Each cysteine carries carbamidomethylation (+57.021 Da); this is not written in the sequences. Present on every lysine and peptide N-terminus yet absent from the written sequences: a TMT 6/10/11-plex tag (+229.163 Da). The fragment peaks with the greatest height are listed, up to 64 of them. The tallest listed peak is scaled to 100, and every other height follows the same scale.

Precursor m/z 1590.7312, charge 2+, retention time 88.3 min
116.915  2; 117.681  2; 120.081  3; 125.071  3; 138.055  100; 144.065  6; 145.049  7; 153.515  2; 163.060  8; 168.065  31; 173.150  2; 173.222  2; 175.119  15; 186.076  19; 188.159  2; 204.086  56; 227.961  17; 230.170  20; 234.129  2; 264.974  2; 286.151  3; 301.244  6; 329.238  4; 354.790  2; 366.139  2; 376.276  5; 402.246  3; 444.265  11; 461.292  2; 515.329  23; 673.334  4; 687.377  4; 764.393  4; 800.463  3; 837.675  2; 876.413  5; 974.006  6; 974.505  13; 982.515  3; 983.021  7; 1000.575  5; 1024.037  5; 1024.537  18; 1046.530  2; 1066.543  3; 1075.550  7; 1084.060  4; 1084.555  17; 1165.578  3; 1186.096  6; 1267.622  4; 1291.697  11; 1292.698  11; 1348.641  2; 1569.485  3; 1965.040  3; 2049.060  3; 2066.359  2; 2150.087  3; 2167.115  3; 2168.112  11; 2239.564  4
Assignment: VDN(HexNAc2Hex5)DSFGSLLGDLVQR
How sure: 0.90
Could also be: -
Mods: an N-glycan of composition HexNAc2Hex5 on N3 | Chemical formula: C128[13C]4H215N24[15N]O64 | Intensity explained: 65% | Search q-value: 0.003 | Protein match: EG:8D8.1 protein (fs(1)N, O76904) | Taxon: Drosophila melanogaster | Residues whose order the peaks leave open: N3-D4, S5-G7, S8-L9, G11-D12, V14-Q15
Assignments: [(175.119, "y1"), (402.246, "y3"), (515.329, "y4"), (687.377, "y6"), (800.463, "y7"), (1000.575, "y9"), (1291.697, "y12"), (329.238, "b1"), (444.265, "b2"), (673.334, "b4"), (286.151, "y2-NH3"), (301.244, "a1"), (138.055, "ox HexNAc fragment"), (144.065, "ox HexNAc fragment"), (168.065, "ox HexNAc-2H2O"), (186.076, "ox HexNAc-H2O"), (204.086, "ox HexNAc"), (366.139, "ox HexHexNAc"), (982.515, "Y0 2+"), (1084.060, "Y1 2+"), (2167.115, "Y1"), (120.081, "immonium F"), (230.170, "whole tag"), (983.021, "Y0 2+ 13C"), (1292.698, "y12 13C")]

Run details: Sample: Drosophila melanogaster. The sample: material: embryos; time: 18-24 h after egg laying; extract: anti-HA immunoprecipitation; mixed conditions: BRWD3-HA IP and Oregon-R control IP, 3 replicates each. The digestion used trypsin. The spectra come from Orbitrap Fusion, and fragmentation was by HCD.